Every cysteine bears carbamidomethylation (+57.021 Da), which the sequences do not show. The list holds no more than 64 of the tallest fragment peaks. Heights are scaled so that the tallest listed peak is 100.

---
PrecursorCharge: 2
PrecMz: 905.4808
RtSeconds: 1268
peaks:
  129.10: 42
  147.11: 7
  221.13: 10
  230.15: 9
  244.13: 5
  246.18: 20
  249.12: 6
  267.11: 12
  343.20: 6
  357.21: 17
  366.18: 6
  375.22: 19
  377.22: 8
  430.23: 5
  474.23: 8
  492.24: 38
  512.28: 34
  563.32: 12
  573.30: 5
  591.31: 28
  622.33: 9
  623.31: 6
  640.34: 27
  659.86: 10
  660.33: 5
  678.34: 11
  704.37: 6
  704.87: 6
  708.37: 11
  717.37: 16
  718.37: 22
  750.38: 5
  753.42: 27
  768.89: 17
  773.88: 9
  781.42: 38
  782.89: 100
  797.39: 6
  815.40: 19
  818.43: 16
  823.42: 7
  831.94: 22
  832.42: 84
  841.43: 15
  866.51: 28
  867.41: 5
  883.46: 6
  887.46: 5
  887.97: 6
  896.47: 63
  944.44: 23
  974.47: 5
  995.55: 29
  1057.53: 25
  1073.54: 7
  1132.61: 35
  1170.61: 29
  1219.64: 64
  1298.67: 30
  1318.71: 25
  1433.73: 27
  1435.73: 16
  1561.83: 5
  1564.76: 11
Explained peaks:
- y1-H2O+, 129.10
- y1+, 147.11
- a2+, 221.13
- int. TK, 230.15
- int. KD, 244.13
- y2+, 246.18
- b2+, 249.12
- int. HE, 267.11
- int. KDV, 343.20
- y3-H2O+, 357.21
- int. HEV, 366.18
- y3+, 375.22
- b3+, 377.22
- int. KDVS, 430.23
- b4-H2O+, 474.23
- b4+, 492.24
- y4+, 512.28
- a5+, 563.32
- b5-H2O+, 573.30
- b5+, 591.31
- y5-H2O+, 622.33
- y5-NH3+, 623.31
- y5+, 640.34
- y11++, 659.86
- b6-H2O+, 660.33
- b6+, 678.34
- y12-H2O++, 708.37
- y12++, 717.37
- b12++, 718.37
- y6+, 753.42
- b13-H2O++, 773.88
- y13++, 781.42
- b13++, 782.89
- b7-H2O+, 797.39
- b7+, 815.40
- b14-H2O++, 823.42
- y14++, 831.94
- b14++, 832.42
- y7+, 866.51
- precursor-H2O++, 896.47
- b8+, 944.44
- y8+, 995.55
- b9+, 1057.53
- y9+, 1132.61
- b10+, 1170.61
- y10+, 1219.64
- b11+, 1298.67
- y11+, 1318.71
- y12+, 1433.73
- b12+, 1435.73
- y13+, 1561.83
- b13+, 1564.76
ID: FTKDVSHEIIQHEVK
Estimated probability: 0.99
Modifications: none | Monoisotopic mass: 1808.9421 Da | Precursor mass error: +2.7 ppm | Intensity explained: 92% | Cleavages seen: 14 of 14 | Source protein: E3 ubiquitin-protein ligase RBBP6 (RBBP6, Q7Z6E9) | Organism: Homo sapiens | Order taken from the database: none

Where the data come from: The specimen is from Homo sapiens. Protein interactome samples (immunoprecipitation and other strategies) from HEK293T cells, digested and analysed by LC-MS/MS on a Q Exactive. Sample details: strain: HEK293T; material: cells. The enzyme used for digestion was trypsin. Ions fragmented via HCD.